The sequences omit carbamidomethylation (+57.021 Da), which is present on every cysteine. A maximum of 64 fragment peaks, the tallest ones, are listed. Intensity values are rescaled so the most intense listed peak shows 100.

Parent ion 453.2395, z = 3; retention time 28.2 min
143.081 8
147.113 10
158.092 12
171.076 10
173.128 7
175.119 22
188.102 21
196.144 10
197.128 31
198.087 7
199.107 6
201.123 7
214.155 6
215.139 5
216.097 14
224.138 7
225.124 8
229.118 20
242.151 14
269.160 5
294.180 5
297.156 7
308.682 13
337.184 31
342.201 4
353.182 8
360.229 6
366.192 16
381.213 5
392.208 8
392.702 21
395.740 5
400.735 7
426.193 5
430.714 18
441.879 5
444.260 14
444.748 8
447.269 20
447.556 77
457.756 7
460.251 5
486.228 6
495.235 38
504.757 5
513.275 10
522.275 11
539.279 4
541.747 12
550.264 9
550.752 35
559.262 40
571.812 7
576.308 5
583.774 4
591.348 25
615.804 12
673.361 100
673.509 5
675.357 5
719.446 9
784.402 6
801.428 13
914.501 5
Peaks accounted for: y1-NH3 = 158.092, internal TV-CO = 173.128, y1 = 175.119, a2 = 188.102, b2-H2O = 198.087, internal TV = 201.123, internal LQ-CO = 214.155, b2 = 216.097, y4++ = 224.138, internal VE = 229.118, internal LQ = 242.151, b3-H2O = 297.156, y6++ = 337.184, internal VEL = 342.201, y3 = 360.229, y7-H2O++ = 392.208, y7-NH3++ = 392.702, b4-H2O = 426.193, y4 = 447.269, precursor-NH3+++ = 447.556, y8++ = 457.756, y9-H2O++ = 513.275, y9++ = 522.275, b5-H2O = 539.279, y10++ = 571.812, y5 = 576.308, y6 = 673.361, y7-NH3 = 784.402, y7 = 801.428, y8 = 914.501
Assignment: NTVELQPESGKR [0.99]
Modifications: none; Elemental formula: C56H96N18O21; Monoisotopic mass: 1356.6997 Da; Precursor neutral mass: 1356.697 Da

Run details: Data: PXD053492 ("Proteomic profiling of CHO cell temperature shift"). Sample origin: Cricetulus griseus. The sample: strain: CHO-K1 (monoclonal antibody producing); material: cells; medium: SFM-II; treatment: 37 °C (no shift). Proteolysis: trypsin. Note that the data were acquired on Orbitrap Eclipse with HCD fragmentation.